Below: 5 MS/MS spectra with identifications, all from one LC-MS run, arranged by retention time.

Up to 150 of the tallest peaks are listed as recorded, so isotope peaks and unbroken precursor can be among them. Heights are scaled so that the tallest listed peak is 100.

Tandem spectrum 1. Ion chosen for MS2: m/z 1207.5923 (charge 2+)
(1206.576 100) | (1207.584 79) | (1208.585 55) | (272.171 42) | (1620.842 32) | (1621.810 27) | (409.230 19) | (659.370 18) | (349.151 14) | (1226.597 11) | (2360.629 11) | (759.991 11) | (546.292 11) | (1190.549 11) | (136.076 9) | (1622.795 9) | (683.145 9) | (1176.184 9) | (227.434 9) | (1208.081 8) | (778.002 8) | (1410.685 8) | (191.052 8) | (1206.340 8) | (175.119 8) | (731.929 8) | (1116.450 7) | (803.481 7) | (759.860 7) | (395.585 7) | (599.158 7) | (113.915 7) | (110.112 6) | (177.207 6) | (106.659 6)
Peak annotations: 136.076 [Y immonium], 175.119 [y1], 272.171 [y2], 349.151 [b3], 409.230 [y3], 546.292 [y4], 659.370 [y5], 1207.584 [parent²⁺], 1208.081 [parent²⁺ 13C], 1410.685 [y13], 1620.842 [y15]
Best hit: YQGWSATPIANGSLGHDIHHPR
Confidence in the match: 90%
Elemental formula: C107H156N34O31; Calculated monoisotopic mass: 2413.1676 Da; Cleavages seen: 8 of 21

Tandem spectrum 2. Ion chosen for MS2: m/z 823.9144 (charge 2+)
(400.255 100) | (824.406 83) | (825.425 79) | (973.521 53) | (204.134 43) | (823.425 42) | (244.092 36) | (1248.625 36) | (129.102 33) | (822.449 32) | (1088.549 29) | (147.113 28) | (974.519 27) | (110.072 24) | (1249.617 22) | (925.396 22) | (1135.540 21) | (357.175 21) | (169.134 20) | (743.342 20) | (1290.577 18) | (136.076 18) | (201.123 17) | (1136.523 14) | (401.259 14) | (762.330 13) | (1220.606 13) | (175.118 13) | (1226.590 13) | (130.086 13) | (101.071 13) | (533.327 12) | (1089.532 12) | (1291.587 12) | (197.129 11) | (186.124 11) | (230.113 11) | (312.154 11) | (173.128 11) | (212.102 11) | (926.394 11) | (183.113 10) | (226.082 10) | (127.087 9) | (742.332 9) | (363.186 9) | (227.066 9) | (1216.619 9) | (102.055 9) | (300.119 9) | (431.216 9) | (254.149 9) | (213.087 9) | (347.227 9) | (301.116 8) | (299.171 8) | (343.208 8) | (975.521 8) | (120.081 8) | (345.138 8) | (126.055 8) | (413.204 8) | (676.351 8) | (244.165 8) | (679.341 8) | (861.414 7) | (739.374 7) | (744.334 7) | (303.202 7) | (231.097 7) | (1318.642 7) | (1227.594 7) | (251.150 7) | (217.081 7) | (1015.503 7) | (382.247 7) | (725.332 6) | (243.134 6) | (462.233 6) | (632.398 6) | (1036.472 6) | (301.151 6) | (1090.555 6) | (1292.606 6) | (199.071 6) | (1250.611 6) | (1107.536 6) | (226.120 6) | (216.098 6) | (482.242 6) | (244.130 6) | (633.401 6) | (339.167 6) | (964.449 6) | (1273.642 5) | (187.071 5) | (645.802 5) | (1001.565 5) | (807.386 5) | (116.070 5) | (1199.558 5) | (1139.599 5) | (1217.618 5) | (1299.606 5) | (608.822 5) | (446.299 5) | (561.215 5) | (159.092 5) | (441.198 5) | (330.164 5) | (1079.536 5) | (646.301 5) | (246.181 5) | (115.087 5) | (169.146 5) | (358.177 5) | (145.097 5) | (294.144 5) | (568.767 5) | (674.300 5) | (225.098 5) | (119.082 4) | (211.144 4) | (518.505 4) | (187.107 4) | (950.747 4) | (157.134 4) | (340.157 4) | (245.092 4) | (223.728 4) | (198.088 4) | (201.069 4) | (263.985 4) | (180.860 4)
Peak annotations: 101.071 [Q immonium], 102.055 [E immonium], 129.102 [y1-H2O], 130.086 [y1-NH3], 147.113 [y1], 173.128 [a2], 183.113 [b2-H2O], 201.123 [b2], 246.181 [y2], 312.154 [b3-H2O], 330.164 [b3], 345.138 [int(TQD)], 347.227 [y3], 413.204 [b4-H2O], 431.216 [b4], 441.198 [int(PDDI)], 446.299 [y4], 533.327 [y5], 646.301 [a6], 674.300 [b6], 973.521 [y9], 974.519 [y9 13C], 975.521 [y9 13C2], 1088.549 [y10], 1199.558 [y11-NH3], 1216.619 [y11], 1217.618 [y11 13C]
Best hit: LSETQDPDDISVTVK
Confidence in the match: 99%
Elemental formula: C69H115N17O29; Calculated monoisotopic mass: 1645.8047 Da; Cleavages seen: 10 of 14

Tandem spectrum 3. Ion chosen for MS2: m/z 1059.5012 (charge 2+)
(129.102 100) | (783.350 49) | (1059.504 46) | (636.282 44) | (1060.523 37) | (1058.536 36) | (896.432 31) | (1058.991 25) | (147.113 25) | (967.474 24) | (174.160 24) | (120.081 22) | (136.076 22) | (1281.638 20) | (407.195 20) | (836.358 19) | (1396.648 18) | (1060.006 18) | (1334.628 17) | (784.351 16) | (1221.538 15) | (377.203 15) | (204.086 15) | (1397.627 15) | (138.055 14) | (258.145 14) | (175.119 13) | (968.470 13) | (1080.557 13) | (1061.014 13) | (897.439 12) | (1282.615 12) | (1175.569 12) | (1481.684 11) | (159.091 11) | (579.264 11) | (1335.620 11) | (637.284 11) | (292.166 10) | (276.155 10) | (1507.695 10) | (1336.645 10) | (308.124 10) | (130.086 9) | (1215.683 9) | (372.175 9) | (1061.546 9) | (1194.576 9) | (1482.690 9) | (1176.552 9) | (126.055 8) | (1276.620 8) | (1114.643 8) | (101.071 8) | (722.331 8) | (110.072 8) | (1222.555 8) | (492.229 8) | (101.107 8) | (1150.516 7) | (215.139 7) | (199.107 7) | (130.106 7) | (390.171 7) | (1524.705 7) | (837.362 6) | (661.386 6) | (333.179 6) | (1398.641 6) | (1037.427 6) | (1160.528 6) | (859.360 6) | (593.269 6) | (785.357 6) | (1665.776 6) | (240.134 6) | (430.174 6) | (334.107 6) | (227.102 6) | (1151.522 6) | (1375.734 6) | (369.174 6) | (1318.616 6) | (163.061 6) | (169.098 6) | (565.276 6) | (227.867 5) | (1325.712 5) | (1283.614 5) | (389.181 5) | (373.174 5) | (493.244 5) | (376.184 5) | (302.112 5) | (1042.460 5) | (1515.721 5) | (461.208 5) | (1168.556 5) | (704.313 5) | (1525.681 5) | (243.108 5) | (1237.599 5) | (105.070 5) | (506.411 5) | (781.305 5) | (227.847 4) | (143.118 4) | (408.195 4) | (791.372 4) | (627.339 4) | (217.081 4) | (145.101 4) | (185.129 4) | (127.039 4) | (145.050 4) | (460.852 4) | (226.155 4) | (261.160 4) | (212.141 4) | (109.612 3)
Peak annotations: 101.071 [Q immonium], 101.107 [a1], 120.081 [F immonium], 129.102 [y1-H2O], 130.086 [y1-NH3], 130.106 [y1-H2O 13C], 136.076 [Y immonium], 147.113 [y1], 159.091 [W immonium], 185.129 [int(LA)], 217.081 [int(DT)], 258.145 [y2-H2O], 261.160 [int(LF)], 276.155 [y2], 292.166 [b2], 302.112 [int(DW)], 377.203 [y3], 389.181 [b3-H2O], 390.171 [b3-NH3], 407.195 [b3], 408.195 [b3 13C], 430.174 [int(DWQ)], 492.229 [y4], 565.276 [a4], 579.264 [y5], 593.269 [b4], 636.282 [y6], 637.284 [y6 13C], 704.313 [b5-NH3], 783.350 [y7], 784.351 [y7 13C], 785.357 [y7 13C2], 836.358 [b6], 837.362 [b6 13C], 896.432 [y8], 897.439 [y8 13C], 967.474 [y9], 968.470 [y9 13C], 1037.427 [b8], 1058.991 [parent²⁺], 1080.557 [y10], 1150.516 [b9], 1151.522 [b9 13C], 1221.538 [b10], 1281.638 [y12], 1334.628 [b11], 1396.648 [y13], 1481.684 [b12], 1482.690 [b12 13C], 1507.695 [y14-NH3], 1524.705 [y14]
Best hit: KYDWQDSNLALFGSDTEK picked at isotope +1
Confidence in the match: 99%
Elemental formula: C94H137N23O33; Calculated monoisotopic mass: 2115.9749 Da; Cleavages seen: 15 of 17

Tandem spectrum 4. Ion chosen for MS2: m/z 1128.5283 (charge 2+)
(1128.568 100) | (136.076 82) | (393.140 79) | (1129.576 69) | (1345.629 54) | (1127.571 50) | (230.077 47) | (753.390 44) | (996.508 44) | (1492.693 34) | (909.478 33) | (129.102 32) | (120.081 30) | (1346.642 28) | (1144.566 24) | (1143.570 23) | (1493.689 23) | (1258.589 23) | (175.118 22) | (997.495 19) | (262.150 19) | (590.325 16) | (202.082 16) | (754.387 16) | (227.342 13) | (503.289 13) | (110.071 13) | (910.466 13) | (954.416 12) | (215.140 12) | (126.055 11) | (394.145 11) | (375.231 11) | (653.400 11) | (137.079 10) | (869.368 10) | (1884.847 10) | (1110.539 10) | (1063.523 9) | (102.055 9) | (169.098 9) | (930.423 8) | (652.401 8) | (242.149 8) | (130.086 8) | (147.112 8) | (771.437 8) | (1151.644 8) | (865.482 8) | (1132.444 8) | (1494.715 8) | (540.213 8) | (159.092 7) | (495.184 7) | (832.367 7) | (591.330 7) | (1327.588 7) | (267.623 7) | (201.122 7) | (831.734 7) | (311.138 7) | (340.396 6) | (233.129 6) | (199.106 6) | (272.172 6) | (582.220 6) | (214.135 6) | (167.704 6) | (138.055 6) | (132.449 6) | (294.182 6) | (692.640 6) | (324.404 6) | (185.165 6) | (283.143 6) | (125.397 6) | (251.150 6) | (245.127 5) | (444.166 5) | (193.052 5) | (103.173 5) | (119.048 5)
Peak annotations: 120.081 [F immonium], 136.076 [Y immonium], 137.079 [Y immonium 13C], 175.118 [y1], 201.122 [int(IS)], 202.082 [int(ND-CO)], 230.077 [int(ND)], 242.149 [int(QI)], 245.127 [y2-NH3], 262.150 [y2], 283.143 [int(YF-CO)], 311.138 [int(YF)], 375.231 [y3], 393.140 [int(NDY)], 394.145 [int(NDY) 13C], 503.289 [y4], 590.325 [y5], 591.330 [y5 13C], 753.390 [y6], 754.387 [y6 13C], 909.478 [y8], 996.508 [y9], 1143.570 [y10], 1144.566 [y10 13C], 1258.589 [y11], 1345.629 [y12], 1346.642 [y12 13C], 1492.693 [y13], 1493.689 [y13 13C], 1884.847 [y16]
Best hit: SQRNDYFSDFSGVYSQISR
Confidence in the match: 98%
Elemental formula: C98H142N28O34; Calculated monoisotopic mass: 2255.0243 Da; Cleavages seen: 13 of 18

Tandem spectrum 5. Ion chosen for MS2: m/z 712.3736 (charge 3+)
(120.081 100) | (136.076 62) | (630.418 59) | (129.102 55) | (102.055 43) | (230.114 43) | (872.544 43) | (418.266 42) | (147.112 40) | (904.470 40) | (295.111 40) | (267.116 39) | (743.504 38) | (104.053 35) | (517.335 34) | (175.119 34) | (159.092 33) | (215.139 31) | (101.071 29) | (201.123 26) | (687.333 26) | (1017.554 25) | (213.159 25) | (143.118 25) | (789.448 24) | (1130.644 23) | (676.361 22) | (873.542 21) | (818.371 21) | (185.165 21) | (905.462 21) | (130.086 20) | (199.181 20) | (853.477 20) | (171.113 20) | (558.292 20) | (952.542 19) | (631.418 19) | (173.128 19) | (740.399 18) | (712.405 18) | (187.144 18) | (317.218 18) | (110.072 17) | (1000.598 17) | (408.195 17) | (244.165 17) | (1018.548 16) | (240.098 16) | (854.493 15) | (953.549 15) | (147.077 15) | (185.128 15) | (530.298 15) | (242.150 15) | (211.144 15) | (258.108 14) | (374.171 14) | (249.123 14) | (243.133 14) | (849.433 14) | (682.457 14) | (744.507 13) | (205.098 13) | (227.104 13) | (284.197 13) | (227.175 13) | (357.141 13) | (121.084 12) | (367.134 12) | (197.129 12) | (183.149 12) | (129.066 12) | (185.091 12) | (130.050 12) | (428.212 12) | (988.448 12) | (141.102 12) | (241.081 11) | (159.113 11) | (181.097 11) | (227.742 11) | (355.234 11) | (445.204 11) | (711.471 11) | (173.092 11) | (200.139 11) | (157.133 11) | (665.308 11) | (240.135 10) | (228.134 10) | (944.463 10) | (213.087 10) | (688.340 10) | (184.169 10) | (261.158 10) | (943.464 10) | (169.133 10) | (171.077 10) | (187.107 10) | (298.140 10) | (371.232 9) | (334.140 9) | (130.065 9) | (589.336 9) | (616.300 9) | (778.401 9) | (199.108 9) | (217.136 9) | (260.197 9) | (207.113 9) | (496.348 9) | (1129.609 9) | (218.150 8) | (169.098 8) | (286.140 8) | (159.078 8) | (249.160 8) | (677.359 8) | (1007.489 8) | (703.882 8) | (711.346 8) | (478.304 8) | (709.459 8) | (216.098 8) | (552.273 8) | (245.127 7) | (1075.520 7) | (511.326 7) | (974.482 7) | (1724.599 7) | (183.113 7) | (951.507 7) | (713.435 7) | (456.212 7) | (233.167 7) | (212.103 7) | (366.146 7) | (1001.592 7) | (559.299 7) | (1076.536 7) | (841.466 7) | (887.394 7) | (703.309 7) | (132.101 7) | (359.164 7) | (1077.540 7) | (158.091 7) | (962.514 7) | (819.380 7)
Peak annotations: 101.071 [Q immonium], 102.055 [E immonium], 104.053 [M immonium], 120.081 [F immonium], 121.084 [F immonium 13C], 129.102 [y1-H2O], 130.086 [y1-NH3], 141.102 [a2], 147.112 [y1], 159.113 [y3²⁺], 169.098 [b2], 201.123 [y4-NH3²⁺], 260.197 [y2], 298.140 [b3], 317.218 [y3], 334.140 [int(M(+15.99)SV)], 371.232 [int(LVTG)], 374.171 [int(PEF)], 418.266 [y4], 445.204 [b4], 517.335 [y5], 630.418 [y6], 631.418 [y6 13C], 743.504 [y7], 744.507 [y7 13C], 872.544 [y8], 873.542 [y8 13C], 988.448 [b9-H2O], 1000.598 [y9], 1001.592 [y9 13C]
Best hit: APEFVEM(+15.99)SVEQEILVTGIK
Confidence in the match: 99%
Elemental formula: C95H155N21O32S; Calculated monoisotopic mass: 2134.0868 Da; Cleavages seen: 12 of 18

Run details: Experimental condition: organism: Halichondria panicea; material: dissociated sponge cells. The digesting enzyme was trypsin. Instrument: Q Exactive Plus (fragmentation by HCD).